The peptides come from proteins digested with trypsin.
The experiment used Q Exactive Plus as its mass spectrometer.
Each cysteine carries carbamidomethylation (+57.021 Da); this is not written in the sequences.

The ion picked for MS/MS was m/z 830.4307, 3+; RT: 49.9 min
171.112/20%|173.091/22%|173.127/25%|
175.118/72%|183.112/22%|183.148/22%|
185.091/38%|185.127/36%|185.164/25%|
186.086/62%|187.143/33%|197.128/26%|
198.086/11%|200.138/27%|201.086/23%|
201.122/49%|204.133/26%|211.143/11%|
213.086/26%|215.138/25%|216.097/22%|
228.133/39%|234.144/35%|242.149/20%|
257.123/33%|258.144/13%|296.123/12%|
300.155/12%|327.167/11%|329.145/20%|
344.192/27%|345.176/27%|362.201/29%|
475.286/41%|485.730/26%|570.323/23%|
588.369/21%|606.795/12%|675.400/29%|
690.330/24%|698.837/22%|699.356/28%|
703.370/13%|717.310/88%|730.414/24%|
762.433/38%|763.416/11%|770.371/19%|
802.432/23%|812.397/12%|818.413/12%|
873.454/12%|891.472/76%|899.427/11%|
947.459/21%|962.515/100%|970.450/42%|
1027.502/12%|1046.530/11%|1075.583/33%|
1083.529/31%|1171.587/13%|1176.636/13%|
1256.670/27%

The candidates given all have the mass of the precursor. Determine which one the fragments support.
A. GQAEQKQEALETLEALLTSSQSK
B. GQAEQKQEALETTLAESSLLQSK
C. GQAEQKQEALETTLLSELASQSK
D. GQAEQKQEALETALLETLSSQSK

B = GQAEQKQEALETTLAESSLLQSK. Matched b and y ions stand at 11 for A, 18 for B, 13 for C and 11 for D.

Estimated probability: 0.99
Peak labels: {"173.091": "y3-NH3^2", "173.127": "int SL-CO", "183.112": "int SL-H2O", "185.127": "int AL", "186.086": "b2", "187.143": "int TL-CO", "197.128": "int TL-H2O", "198.086": "int QS-H2O", "201.086": "int AE", "201.122": "int SL", "215.138": "int TL", "216.097": "int QS", "234.144": "y2", "242.149": "int LQ", "257.123": "b3", "329.145": "int QAE", "344.192": "y3-H2O", "345.176": "y3-NH3", "362.201": "y3", "475.286": "y4", "485.730": "b9^2", "588.369": "y5", "606.795": "b11^2", "675.400": "y6", "698.837": "b13-H2O^2", "762.433": "y7", "770.371": "b7", "873.454": "y8-H2O", "891.472": "y8", "899.427": "b8", "962.515": "y9", "970.450": "b9", "1075.583": "y10", "1083.529": "b10", "1176.636": "y11"}